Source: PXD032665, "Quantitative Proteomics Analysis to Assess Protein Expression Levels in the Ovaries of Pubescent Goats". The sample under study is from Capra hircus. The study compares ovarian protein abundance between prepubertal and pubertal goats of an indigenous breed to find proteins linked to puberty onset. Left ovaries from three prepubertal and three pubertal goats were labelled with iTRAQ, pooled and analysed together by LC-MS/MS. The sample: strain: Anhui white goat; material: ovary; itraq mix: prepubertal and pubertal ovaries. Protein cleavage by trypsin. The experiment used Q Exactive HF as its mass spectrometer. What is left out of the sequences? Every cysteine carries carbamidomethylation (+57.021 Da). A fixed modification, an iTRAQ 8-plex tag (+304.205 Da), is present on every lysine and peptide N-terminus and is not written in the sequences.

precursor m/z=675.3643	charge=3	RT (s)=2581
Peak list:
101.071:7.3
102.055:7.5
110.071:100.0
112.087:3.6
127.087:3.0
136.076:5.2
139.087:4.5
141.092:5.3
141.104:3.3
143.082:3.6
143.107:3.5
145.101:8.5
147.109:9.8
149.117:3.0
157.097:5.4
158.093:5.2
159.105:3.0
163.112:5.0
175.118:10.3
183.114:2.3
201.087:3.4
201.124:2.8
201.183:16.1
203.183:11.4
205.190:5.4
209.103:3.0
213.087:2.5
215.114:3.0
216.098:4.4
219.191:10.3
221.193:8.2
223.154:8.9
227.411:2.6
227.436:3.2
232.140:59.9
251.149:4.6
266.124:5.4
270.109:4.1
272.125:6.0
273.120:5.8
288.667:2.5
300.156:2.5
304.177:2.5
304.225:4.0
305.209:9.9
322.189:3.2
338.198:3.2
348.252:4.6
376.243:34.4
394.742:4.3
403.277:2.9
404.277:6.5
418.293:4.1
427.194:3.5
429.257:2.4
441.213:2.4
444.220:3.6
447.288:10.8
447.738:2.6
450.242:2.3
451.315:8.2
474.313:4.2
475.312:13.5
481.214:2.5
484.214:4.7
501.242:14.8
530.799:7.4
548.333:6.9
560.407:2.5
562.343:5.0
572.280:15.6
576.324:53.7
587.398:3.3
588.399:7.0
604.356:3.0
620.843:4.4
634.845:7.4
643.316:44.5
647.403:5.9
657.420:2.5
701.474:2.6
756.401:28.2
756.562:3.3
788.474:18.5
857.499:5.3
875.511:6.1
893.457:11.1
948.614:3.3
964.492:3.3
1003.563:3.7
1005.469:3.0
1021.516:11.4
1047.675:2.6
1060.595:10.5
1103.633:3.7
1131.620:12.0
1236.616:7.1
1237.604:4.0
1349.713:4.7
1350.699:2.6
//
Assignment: AAEVLSQGAHLAAGPDGR (99%)
Modified residues: only the fixed ones
Formula: C79[13C]7H142N27[15N]O28
Monoisotopic mass: 2023.0754 Da
Error: -2.1 ppm
Matched intensity: 69%
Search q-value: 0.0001
From protein: Hypermethylated in cancer 1 protein (HIC1, A0A452ESG7)
Residues: 708-725
Observed mass: 2023.071 Da
Order not fixed by the main ion series: P15-D16
Explained peaks: 101.071 [Q immonium]; 102.055 [E immonium]; 110.071 [H immonium]; 112.087 [R-NH3 immonium]; 143.082 [internal AA]; 158.093 [y1-NH3]; 175.118 [y1]; 183.114 [internal LS-H2O]; 201.087 [internal AE]; 201.124 [internal LS]; 209.103 [internal AH]; 213.087 [internal PD]; 215.114 [y2-NH3]; 216.098 [internal SQ]; 223.154 [internal HL-CO]; 232.140 [y2]; 251.149 [internal HL]; 266.124 [internal GAH]; 270.109 [internal GPD]; 273.120 [internal SQG]; 300.156 [internal AEV]; 322.189 [internal AHL]; 348.252 [a1]; 376.243 [b1]; 427.194 [y4-NH3]; 444.220 [y4]; 447.288 [b2]; 484.214 [y5-NH3]; 501.242 [y5]; 548.333 [a3]; 572.280 [y6]; 576.324 [b3]; 634.845 [b10++]; 643.316 [y7]; 756.401 [y8]; 788.474 [b5]; 857.499 [b6-H2O]; 875.511 [b6]; 893.457 [y9]; 964.492 [y10]; 1003.563 [b7]; 1021.516 [y11]; 1060.595 [b8]; 1103.633 [a9]; 1131.620 [b9]; 1236.616 [y13]; 1349.713 [y14]